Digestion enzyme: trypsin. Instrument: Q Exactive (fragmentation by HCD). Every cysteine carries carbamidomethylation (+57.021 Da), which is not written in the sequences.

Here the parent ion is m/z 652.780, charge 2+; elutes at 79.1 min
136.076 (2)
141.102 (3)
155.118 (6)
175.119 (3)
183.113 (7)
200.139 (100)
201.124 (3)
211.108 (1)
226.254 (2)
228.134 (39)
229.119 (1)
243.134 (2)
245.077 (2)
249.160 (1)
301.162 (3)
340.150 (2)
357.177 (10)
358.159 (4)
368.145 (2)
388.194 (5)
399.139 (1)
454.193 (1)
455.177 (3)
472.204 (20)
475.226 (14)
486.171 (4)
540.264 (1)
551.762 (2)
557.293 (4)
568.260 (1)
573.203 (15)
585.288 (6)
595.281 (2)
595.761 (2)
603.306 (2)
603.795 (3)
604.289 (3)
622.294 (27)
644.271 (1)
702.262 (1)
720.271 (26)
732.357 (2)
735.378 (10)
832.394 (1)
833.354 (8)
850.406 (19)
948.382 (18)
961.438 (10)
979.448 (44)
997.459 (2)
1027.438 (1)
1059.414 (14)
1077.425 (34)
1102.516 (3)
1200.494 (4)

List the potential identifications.
* NIEDIFSSGS(+79.97)R - 98%

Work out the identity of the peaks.
175.12 y1
200.14 a2
201.12 int(DI-CO)
211.11 b2-NH3
228.13 b2
229.12 int(DI)
243.13 int(IE)
245.08 int(ED)
301.16 y3-H3PO4
340.15 b3-NH3
357.18 b3
358.16 int(IED)
388.19 y4-H3PO4
399.14 y3
454.19 b4-H2O
455.18 b4-NH3
472.20 b4
475.23 y5-H3PO4
486.17 y4
557.29 a5
568.26 b5-NH3
573.20 y5
585.29 b5
595.76 y10++
603.80 parent-H3PO4++
622.29 y6-H3PO4
644.27 parent-NH3++
702.26 y6-H2O
720.27 y6
732.36 b6
735.38 y7-H3PO4
833.35 y7
850.41 y8-H3PO4
948.38 y8
979.45 y9-H3PO4
1059.41 y9-H2O
1077.43 y9

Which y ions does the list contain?
y1, y3, y4, y5, y6, y7, y8, y9 and y10.

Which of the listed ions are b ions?
b2, b3, b4, b5 and b6.